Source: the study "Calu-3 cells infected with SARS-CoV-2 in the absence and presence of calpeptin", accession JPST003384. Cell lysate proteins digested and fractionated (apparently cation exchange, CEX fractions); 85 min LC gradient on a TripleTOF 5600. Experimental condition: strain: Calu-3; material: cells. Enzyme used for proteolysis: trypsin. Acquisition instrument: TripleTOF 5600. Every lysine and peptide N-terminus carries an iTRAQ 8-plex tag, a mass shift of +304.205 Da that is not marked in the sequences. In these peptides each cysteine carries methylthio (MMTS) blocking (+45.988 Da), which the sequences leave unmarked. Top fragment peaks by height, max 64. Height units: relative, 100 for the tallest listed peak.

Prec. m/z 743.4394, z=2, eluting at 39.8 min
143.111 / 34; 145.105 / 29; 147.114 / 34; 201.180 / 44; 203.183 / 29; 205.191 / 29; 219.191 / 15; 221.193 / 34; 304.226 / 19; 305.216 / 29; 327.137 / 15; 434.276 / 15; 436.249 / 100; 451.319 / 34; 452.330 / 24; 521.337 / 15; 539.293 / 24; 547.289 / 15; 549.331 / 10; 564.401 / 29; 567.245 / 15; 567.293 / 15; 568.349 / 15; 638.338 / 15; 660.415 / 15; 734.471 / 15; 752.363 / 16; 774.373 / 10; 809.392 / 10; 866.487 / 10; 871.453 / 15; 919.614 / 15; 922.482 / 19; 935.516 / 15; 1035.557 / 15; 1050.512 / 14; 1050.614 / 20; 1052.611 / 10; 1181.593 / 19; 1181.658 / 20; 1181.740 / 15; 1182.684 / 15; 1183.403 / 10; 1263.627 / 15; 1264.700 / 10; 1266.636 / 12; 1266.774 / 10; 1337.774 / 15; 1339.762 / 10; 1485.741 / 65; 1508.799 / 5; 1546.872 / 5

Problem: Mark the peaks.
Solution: y1 +K (451.319) | y2 +L (564.401) | y7 (1050.614) | b1 +M (436.249) | b2 +M (567.293) | b3 +A (638.338) | b4 +N (752.363) | b5 +G (809.392) | b6 +I (922.482) | b7 +L (1035.557) | a2 (539.293)

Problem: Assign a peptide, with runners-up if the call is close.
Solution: MMANGILK [very high]

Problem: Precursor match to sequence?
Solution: The calculated m/z comes out at 743.4407, for an error of -1.8 ppm.

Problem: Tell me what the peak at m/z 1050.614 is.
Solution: m/z 1050.614 is labelled y7, which refers to the last 7 residues (MANGILK), charge 1+.

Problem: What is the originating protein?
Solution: Adenosylhomocysteinase (AHCY, P23526), residues 167 to 174.